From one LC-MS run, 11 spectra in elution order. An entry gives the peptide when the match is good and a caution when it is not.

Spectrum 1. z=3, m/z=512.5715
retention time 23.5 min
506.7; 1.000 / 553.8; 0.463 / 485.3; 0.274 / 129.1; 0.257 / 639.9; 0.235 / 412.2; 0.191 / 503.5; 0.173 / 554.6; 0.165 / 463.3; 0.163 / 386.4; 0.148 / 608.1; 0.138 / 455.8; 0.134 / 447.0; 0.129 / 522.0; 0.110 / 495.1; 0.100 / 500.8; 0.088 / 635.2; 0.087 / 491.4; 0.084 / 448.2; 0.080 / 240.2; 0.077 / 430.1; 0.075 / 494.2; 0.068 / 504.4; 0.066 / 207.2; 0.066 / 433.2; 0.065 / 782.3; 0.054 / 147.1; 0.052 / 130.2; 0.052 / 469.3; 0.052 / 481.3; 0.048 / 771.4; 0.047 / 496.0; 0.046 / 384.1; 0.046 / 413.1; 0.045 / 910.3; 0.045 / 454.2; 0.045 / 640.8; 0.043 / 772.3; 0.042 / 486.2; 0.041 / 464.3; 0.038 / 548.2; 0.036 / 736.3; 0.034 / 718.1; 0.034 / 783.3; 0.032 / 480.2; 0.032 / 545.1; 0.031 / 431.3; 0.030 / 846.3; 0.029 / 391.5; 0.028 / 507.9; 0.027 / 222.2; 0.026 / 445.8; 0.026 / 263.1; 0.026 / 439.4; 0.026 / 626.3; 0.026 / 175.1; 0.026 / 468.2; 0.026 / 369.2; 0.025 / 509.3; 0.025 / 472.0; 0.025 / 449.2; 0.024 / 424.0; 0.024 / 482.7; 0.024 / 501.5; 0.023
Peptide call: EKGDPVKM(ox)SN(deam)GNDK
ID confidence: 0.95
PTMs: oxidation on M8 and deamidation on N10
Peak labels: y1-H2O (129.1) | y1 (147.1) | b2-H2O (240.2) | b4-H2O (412.2) | b4 (430.1) | b4 M+1 (431.3) | y4 (433.2) | y8-H2O++ (447.0) | y8++ (455.8) | b9++ (495.1) | precursor-H2O+++ (506.7) | y5 (548.2) | y10++ (553.8) | b6 (626.3) | y6 (635.2) | y12++ (639.9) | y7 (782.3) | y7 M+1 (783.3) | y8 (910.3)

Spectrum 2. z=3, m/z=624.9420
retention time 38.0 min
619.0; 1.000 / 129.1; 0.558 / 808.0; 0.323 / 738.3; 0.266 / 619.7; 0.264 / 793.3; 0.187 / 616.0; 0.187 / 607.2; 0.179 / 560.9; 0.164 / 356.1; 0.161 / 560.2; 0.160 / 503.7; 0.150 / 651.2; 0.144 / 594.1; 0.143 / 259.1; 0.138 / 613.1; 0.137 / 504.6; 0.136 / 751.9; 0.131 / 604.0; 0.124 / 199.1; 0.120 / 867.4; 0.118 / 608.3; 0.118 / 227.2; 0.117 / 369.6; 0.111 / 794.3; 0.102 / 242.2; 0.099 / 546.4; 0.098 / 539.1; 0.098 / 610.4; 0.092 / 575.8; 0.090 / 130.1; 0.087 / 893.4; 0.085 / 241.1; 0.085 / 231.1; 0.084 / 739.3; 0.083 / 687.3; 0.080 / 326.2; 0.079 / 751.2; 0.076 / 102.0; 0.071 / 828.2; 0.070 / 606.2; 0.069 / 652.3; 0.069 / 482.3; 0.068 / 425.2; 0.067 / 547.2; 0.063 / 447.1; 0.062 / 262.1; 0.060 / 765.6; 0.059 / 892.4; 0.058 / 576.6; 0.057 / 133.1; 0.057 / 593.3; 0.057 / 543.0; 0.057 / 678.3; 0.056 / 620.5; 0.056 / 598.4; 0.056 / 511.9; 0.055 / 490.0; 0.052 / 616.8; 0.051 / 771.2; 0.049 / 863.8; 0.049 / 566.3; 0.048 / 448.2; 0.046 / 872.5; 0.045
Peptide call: EELKEC(cam)GC(cam)ESGFK(cam)DK
ID confidence: 0.75
Peak labels: a1 (102.0) | y1-H2O (129.1) | b2 (259.1) | y2 (262.1) | y5++ (326.2) | y6++ (369.6) | y7-H2O++ (425.2) | y3 (447.1) | b4-H2O (482.3) | b8++ (503.7) | y13+++ (539.1) | y4 (594.1) | precursor-H2O+++ (619.0) | y5 (651.2) | y5 M+1 (652.3) | y11-H2O++ (678.3) | y11++ (687.3) | y6 (738.3) | y6 M+1 (739.3) | y12++ (751.2) | b6-H2O (771.2) | y13++ (808.0) | b7-H2O (828.2) | y7 (867.4) | y14++ (872.5)

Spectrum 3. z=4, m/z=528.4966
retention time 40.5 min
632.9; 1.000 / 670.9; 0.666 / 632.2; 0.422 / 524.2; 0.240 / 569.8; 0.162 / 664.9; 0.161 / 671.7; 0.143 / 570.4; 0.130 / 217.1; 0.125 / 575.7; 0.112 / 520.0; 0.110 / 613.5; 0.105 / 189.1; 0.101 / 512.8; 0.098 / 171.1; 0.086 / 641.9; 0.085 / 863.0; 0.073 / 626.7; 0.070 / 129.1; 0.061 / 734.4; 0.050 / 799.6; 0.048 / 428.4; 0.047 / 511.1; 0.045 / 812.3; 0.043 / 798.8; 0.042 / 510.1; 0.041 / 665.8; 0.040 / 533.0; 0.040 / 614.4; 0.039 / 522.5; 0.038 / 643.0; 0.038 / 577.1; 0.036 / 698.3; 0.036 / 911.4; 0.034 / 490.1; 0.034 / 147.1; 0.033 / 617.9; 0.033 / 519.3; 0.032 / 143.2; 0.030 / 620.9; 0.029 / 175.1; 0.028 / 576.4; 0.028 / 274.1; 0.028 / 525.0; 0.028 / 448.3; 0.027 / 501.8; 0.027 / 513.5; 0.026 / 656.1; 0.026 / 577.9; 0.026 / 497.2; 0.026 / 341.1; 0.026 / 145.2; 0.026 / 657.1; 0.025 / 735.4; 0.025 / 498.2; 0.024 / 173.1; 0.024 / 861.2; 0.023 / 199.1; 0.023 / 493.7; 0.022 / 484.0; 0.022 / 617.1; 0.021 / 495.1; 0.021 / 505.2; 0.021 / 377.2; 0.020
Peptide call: TDGLQEK(cam)EEGREAYASDR
ID confidence: 0.70
Peak labels: y1 (175.1) | a2 or y3++ (189.1) | b2-H2O (199.1) | b2 (217.1) | b3 (274.1) | y3 (377.2) | y4 (448.3) | b5-H2O (497.2) | y9++ (512.8) | precursor-H2O++++ (524.2) | y14-H2O+++ (569.8) | y14+++ (575.7) | y15+++ (613.5) | y16+++ (632.2) | y11++ or b11-H2O++ (641.9) | y17+++ (670.9) | y12++ (734.4) | y14++ (863.0)

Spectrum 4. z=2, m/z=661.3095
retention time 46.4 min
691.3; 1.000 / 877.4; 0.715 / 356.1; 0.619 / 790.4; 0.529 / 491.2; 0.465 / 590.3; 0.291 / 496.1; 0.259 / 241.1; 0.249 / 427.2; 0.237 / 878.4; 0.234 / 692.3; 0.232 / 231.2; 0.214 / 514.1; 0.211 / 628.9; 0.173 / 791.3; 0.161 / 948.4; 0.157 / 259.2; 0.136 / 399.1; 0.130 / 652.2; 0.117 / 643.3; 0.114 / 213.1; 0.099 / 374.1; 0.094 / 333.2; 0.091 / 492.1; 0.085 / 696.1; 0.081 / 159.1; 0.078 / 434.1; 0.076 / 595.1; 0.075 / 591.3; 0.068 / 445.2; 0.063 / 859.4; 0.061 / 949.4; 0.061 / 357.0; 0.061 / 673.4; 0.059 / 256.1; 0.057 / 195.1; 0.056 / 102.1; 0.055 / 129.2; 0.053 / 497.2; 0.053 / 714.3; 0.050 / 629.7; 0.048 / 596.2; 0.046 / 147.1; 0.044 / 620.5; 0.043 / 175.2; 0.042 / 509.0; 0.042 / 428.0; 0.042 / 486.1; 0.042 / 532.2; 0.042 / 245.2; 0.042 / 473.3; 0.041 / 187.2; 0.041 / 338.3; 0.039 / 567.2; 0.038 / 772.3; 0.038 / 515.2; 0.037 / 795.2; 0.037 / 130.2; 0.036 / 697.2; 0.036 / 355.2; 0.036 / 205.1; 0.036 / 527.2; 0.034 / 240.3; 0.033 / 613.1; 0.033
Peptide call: EEDASVTVGTGEK
ID confidence: 0.99
PTMs: none
Peak labels: a1 (102.1) | y1-H2O (129.2) | y1 (147.1) | a2 (231.2) | b2-H2O (241.1) | b2 or y2-NH3 (259.2) | y3 (333.2) | b3-H2O (356.1) | b3-H2O M+1 (357.0) | b3 (374.1) | b4-H2O (427.2) | b4-H2O M+1 (428.0) | y4 (434.1) | b4 (445.2) | y5-H2O (473.3) | y5 (491.2) | y5 M+1 (492.1) | b5-H2O (514.1) | b5 (532.2) | y6 (590.3) | y6 M+1 (591.3) | precursor-H2O++ (652.2) | y7-H2O (673.4) | y7 (691.3) | y7 M+1 (692.3) | b7-H2O (714.3) | y8 (790.4) | y8 M+1 (791.3) | y9-H2O (859.4) | y9 (877.4) | y9 M+1 (878.4) | y10 (948.4) | y10 M+1 (949.4)

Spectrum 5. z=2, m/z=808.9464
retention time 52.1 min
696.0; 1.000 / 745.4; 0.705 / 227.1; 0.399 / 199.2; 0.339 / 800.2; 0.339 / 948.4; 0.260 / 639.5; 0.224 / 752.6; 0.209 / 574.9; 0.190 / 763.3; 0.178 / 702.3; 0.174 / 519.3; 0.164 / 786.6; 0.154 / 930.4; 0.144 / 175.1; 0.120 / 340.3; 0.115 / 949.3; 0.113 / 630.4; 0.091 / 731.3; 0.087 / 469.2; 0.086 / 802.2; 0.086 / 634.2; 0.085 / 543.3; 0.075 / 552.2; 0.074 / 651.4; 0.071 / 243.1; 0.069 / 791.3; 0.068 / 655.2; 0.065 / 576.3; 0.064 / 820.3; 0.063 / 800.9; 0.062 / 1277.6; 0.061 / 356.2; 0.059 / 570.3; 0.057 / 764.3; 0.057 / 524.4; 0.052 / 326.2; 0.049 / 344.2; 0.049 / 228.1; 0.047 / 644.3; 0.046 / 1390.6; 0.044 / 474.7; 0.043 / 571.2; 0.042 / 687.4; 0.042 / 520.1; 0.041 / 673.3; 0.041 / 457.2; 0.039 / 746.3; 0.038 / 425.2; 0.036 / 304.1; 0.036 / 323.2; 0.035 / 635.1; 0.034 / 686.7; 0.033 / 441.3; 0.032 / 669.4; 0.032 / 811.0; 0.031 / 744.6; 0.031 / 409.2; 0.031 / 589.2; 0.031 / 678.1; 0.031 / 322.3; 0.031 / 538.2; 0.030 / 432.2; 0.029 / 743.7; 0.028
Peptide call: LILETVK(cam)EDSKER
ID confidence: 0.70
Peak labels: y1 (175.1) | a2 (199.2) | b2 (227.1) | y2 (304.1) | b3-H2O (322.3) | b3-NH3 (323.2) | b3 (340.3) | y3 (432.2) | a4 (441.3) | b4 (469.2) | y7++ (474.7) | y4 (519.3) | y4 M+1 (520.1) | y8++ (524.4) | b5-H2O (552.2) | b5 (570.3) | y9++ (574.9) | y10-H2O++ (630.4) | y5 (634.2) | y5 M+1 (635.1) | y10++ (639.5) | b6-H2O (651.4) | b6 (669.4) | y11++ (696.0) | y12++ (752.6) | y6 (763.3) | y6 M+1 (764.3) | precursor-H2O++ (800.2) | y7-H2O (930.4) | y7 (948.4) | y7 M+1 (949.3) | y10 (1277.6) | y11 (1390.6)

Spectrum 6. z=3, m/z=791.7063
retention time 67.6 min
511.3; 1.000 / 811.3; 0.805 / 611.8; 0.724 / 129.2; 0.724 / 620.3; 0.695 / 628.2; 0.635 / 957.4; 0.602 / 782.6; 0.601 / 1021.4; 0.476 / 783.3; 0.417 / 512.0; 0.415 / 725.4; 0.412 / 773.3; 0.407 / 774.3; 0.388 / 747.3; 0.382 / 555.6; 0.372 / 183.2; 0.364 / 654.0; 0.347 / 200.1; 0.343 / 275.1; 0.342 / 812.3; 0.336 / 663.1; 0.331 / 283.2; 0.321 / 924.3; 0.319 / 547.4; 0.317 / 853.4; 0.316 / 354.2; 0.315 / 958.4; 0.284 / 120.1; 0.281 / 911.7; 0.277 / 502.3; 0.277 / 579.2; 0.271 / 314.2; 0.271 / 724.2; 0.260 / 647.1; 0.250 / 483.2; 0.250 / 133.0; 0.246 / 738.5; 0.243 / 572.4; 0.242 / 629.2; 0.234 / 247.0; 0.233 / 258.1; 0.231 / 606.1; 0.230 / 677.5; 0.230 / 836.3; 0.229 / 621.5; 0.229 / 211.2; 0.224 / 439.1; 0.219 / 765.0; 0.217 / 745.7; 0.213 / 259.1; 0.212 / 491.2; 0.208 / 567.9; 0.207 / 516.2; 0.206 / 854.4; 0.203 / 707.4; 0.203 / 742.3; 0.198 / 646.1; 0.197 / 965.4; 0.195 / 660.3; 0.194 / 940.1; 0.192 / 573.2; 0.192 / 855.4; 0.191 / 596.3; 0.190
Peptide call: GGC(cam)PK(cam)APQQEELPLSSDM(ox)VEK
ID confidence: 0.65
Could also be: (cam)-GGC(cam)PKAPQQEELPLSSDM(ox)VEK 0.05
Peak labels (first sequence): a3 (247.0) | y2-H2O (258.1) | b3 (275.1) | b9++ (491.2) | y9++ (511.3) | b10++ (555.6) | y10++ (567.9) | b11++ (620.3) | b6 (628.2) | b6 M+1 (629.2) | y6 (724.2) | b13++ or b7 (725.4) | y7 (811.3) | y7 M+1 (812.3) | b8-NH3 (836.3) | b8 (853.4) | b8 M+1 (854.4) | y8 (924.3) | y9 (1021.4)

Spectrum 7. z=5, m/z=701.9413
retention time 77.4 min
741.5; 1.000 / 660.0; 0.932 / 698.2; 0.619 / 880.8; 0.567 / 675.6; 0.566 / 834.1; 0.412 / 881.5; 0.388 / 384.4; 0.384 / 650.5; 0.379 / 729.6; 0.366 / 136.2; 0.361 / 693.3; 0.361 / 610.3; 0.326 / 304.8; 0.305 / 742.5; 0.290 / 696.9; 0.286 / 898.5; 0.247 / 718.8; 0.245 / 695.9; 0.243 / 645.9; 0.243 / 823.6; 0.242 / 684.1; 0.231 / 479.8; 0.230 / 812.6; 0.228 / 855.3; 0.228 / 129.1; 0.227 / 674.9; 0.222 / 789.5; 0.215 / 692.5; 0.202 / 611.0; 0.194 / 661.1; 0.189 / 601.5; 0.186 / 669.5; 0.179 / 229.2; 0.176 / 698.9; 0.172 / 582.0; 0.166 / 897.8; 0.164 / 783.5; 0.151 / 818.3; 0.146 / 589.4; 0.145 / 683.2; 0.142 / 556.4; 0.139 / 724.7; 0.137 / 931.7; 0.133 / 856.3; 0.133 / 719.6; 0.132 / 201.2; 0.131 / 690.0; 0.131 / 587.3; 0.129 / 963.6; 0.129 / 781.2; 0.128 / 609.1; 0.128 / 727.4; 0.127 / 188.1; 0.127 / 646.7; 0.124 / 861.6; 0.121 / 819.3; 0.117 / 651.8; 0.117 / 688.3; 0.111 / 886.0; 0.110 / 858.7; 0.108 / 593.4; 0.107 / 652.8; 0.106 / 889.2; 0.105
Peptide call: RLRPEDSFMSVYPMQTEHHQTPLDYNRR at M+2
ID confidence: 0.99
PTMs: none
Peak labels: a1 (129.1) | Y immonium (136.2) | y4++ (304.8) | b6++ (384.4) | y9++ (582.0) | b10++ (610.3) | y10++ (650.5) | b11++ (660.0) | precursor-H2O^5 (698.2) | y17+++ (729.6) | b12++ (741.5) | y12++ (783.5) | y13++ (834.1) | b14++ (855.3) | y14++ (897.8) | y15++ (963.6)

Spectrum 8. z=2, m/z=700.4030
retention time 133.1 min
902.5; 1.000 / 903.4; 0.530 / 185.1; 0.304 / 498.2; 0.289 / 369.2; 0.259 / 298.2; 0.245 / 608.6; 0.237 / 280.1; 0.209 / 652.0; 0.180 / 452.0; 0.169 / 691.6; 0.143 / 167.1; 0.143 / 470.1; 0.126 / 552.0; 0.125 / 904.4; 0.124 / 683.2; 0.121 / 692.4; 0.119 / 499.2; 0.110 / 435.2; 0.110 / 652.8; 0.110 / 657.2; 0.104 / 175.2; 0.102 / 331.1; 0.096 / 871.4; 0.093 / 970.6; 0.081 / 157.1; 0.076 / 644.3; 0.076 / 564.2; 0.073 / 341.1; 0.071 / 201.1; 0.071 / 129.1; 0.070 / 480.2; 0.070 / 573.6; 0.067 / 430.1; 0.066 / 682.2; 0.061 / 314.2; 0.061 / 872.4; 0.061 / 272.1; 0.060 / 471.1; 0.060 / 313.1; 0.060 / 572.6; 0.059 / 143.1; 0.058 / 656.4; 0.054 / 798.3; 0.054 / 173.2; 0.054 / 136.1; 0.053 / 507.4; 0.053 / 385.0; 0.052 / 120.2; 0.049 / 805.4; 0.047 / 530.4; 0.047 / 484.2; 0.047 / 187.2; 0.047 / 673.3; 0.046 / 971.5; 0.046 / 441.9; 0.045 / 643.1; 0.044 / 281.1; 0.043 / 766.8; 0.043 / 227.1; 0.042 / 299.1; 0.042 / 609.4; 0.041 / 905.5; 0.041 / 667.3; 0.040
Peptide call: PSLAEPLKELFR
ID confidence: 0.99
PTMs: none
Peak labels: F immonium (120.2) | b2-H2O (167.1) | y1 (175.2) | b2 (185.1) | b3-H2O (280.1) | b3 (298.2) | a4 (341.1) | b4 (369.2) | y3 (435.2) | y7++ (452.0) | b5-H2O (480.2) | b5 (498.2) | b5 M+1 (499.2) | y9++ (552.0) | y4 (564.2) | y10++ (608.6) | y11++ (652.0) | precursor-H2O++ (691.6) | y5 (692.4) | y6 (805.4) | y7 (902.5) | y7 M+1 (903.4)

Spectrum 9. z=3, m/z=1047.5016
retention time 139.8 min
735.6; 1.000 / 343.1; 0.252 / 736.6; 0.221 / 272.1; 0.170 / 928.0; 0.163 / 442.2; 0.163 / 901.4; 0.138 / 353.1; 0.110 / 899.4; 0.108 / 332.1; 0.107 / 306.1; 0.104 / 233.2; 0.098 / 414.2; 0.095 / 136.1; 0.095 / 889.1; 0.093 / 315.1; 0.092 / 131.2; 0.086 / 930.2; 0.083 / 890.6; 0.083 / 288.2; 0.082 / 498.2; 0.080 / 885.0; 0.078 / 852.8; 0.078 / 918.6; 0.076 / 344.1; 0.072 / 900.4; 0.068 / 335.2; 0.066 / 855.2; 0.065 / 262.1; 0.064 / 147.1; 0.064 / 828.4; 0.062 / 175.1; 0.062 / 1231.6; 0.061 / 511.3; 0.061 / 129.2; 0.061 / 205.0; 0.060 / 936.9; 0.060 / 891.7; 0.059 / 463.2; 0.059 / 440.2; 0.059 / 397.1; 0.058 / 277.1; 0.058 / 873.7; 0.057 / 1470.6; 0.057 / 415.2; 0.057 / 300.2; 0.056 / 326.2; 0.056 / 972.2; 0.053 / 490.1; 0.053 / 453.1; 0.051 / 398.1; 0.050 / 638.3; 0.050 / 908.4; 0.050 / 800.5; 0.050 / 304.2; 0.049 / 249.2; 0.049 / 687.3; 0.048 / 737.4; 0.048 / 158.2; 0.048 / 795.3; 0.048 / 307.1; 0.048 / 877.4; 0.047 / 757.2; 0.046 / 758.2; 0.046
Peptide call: GVDAVPAAISTSEAAPYAPPSGLESFFSNC(cam)K
ID confidence: 0.90
PTMs: carbamidomethylation on C30
Peak labels: Y immonium (136.1) | y1 (147.1) | b3 (272.1) | a4 (315.1) | b4 (343.1) | a5 (414.2) | b5 (442.2) | y4-H2O (490.1) | y13++ (735.6) | b19++ (885.0) | y7 (889.1) | y18++ (972.2)

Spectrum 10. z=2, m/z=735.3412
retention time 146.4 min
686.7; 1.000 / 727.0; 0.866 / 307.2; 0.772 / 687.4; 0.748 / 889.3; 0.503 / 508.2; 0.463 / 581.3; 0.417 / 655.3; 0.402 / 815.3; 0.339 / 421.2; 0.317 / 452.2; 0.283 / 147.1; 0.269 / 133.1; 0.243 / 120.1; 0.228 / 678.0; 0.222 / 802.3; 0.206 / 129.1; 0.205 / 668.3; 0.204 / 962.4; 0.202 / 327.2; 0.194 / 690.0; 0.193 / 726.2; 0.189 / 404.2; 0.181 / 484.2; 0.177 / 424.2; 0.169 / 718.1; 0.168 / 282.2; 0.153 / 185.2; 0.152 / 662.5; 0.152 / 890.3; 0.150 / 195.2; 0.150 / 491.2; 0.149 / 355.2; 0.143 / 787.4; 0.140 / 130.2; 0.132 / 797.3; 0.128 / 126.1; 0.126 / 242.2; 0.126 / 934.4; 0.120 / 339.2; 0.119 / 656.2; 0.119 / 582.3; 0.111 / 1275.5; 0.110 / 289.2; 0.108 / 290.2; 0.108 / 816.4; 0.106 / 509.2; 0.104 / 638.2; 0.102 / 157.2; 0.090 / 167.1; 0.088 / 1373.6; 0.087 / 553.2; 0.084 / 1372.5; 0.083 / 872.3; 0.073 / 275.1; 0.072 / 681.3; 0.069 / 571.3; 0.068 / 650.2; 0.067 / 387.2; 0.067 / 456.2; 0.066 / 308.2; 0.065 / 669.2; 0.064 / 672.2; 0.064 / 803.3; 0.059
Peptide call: PPSGLESFFSNC(cam)K
ID confidence: 0.99
PTMs: carbamidomethylation on C12
Peak labels: F immonium (120.1) | y1-H2O (129.1) | y1 (147.1) | a2 (167.1) | b2 (195.2) | b3 (282.2) | y2-H2O (289.2) | y2 (307.2) | b4 (339.2) | y3-NH3 (404.2) | y3 (421.2) | a5 (424.2) | b5 (452.2) | y4-NH3 (491.2) | y4 (508.2) | y4 M+1 (509.2) | a6 (553.2) | b6 (581.3) | b6 M+1 (582.3) | y5-NH3 or y11++ (638.2) | b7-H2O (650.2) | y5 (655.3) | y5 M+1 (656.2) | b7 (668.3) | b7 M+1 (669.2) | y12++ (686.7) | precursor-H2O++ (726.2) | a8 (787.4) | b8-H2O (797.3) | y6 (802.3) | y6 M+1 (803.3) | b8 (815.3) | b8 M+1 (816.4) | y7-NH3 (872.3) | y7 (889.3) | y7 M+1 (890.3) | a9 (934.4) | b9 (962.4) | y11 (1275.5) | y12 (1372.5) | y12 M+1 (1373.6)

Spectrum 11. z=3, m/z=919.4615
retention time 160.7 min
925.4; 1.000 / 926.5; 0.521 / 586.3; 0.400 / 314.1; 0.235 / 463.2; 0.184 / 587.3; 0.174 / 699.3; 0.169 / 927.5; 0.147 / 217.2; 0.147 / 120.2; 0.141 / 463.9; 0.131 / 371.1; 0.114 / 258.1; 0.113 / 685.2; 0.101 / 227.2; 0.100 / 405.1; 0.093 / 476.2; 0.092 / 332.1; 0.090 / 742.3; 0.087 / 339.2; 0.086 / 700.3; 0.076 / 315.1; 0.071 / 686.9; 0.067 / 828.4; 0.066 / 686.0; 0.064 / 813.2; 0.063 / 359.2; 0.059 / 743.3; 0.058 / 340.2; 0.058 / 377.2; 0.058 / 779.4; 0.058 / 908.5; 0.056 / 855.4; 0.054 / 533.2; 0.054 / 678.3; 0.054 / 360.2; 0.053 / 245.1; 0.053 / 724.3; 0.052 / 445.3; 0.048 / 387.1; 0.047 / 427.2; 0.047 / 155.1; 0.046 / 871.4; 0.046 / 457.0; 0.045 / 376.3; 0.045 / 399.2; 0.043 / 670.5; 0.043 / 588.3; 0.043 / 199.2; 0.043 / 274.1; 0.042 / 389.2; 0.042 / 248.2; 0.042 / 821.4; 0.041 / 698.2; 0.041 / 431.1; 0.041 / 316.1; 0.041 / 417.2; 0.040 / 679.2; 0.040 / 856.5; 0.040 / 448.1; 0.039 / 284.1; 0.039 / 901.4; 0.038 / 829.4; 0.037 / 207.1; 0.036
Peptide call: ADAFAGPEDDLDLGPFSLPELPLQTK
ID confidence: 0.90
PTMs: none
Peak labels: y4++ (245.1) | y2 (248.2) | b3 (258.1) | y3 (376.3) | b4-H2O (387.1) | b4 (405.1) | y8++ (463.2) | b5 (476.2) | b6 (533.2) | y5 (586.3) | y5 M+1 (587.3) | b14-H2O++ or y12++ (685.2) | y6 (699.3) | y6 M+1 (700.3) | y7 (828.4) | y7 M+1 (829.4) | y8-NH3 (908.5) | y8 (925.4) | y8 M+1 (926.5)

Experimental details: The digesting enzyme was trypsin. Fragmentation mode: HCD. The fragment scans are low resolution (about ±0.5 m/z).